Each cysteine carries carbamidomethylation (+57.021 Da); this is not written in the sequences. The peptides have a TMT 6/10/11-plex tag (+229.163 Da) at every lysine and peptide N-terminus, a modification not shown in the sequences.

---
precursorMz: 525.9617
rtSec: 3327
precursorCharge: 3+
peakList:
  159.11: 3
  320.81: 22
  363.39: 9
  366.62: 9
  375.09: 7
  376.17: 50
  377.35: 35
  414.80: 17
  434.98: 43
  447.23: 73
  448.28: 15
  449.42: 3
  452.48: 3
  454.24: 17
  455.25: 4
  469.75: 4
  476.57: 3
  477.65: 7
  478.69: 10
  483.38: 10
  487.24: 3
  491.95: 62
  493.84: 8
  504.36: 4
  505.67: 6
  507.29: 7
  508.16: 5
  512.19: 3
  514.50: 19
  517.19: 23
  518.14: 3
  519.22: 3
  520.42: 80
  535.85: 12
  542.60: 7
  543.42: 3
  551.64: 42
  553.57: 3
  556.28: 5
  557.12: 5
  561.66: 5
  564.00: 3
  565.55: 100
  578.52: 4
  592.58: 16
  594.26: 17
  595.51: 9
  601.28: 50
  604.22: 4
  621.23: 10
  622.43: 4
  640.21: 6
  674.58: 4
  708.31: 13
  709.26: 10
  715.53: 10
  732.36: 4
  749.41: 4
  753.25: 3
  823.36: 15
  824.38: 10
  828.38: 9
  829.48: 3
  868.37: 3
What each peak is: 320.81 is b3(2+), 376.17 is y1, 434.98 is b5(2+), 447.23 is y2, 448.28 is y2 isotope, 454.24 is b2, 455.25 is b2 isotope, 491.95 is b6(2+), 561.66 is y7(2+), 565.55 is b7(2+), 594.26 is y3, 601.28 is b8(2+), 621.23 is y8-H2O(2+), 640.21 is b3, 708.31 is y4, 753.25 is b4, 823.36 is y5, 824.38 is y5 isotope, 868.37 is b5
Candidates:
1. SHWLDNFAK - confident
Modified residues: only the fixed ones
Elemental formula: C68[13C]8H112N16[15N]2O18
Monoisotopic mass: 1574.8611 Da
Precursor error: +1.4 ppm
Backbone bonds with an ion: 7 of 8
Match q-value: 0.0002
Observed mass: 1574.863 Da
Order not fixed by the main ion series: S1-H2

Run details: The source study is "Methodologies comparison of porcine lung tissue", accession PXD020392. The origin of the sample is Sus scrofa domesticus. Experimental condition: material: lung tissue; tmt mix: control and hydrogen sulfide inhalation lung samples; fraction: fraction 4. The proteins underwent trypsin digestion. Acquired on Orbitrap Fusion Lumos with CID. Expect fragment mass errors of up to 0.5 m/z.